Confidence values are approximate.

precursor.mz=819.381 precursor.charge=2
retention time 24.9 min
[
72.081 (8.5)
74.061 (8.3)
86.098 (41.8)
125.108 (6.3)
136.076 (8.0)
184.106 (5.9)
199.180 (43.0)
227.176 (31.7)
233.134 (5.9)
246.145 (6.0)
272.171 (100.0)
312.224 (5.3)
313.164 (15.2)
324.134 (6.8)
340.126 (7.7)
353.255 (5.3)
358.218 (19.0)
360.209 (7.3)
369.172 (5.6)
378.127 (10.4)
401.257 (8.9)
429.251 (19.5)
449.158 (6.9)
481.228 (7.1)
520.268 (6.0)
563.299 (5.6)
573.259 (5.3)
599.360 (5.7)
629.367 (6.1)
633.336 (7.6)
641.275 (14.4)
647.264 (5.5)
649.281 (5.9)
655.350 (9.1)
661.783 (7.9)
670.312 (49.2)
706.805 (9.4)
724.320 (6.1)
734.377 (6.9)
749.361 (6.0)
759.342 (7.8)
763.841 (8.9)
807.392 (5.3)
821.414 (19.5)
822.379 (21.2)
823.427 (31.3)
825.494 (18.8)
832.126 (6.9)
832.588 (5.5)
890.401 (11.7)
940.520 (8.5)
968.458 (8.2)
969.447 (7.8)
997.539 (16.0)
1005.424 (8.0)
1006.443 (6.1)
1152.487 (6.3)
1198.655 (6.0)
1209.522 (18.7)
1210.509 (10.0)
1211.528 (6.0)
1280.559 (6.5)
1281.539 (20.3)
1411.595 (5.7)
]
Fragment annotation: 86.098 is immonium L/I, 136.076 is immonium Y, 199.180 is a2, 227.176 is b2, 272.171 is y2, 358.218 is b3, 401.257 is a4, 429.251 is b4, 573.259 is y5, 633.336 is b6, 670.312 is y6, 890.401 is y8, 968.458 is b9, 1005.424 is y9, 1152.487 is y10, 1209.522 is y11, 1280.559 is y12, 1411.595 is y13
Proposed peptide: ILMAGFDGYPGEDPR
Reliability: 0.99
Could also be: none close
Molecular formula: C73H108N18O23S
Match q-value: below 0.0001
Taxon: Pseudomonas putida
Order not fixed by the main ion series: G8-Y9, G11-D13, P14-R15

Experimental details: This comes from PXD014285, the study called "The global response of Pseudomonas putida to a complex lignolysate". The sample was sourced from Pseudomonas putida KT2440. Peptides were generated by digestion with trypsin. Instrument = 6550 iFunnel Q-TOF LC/MS.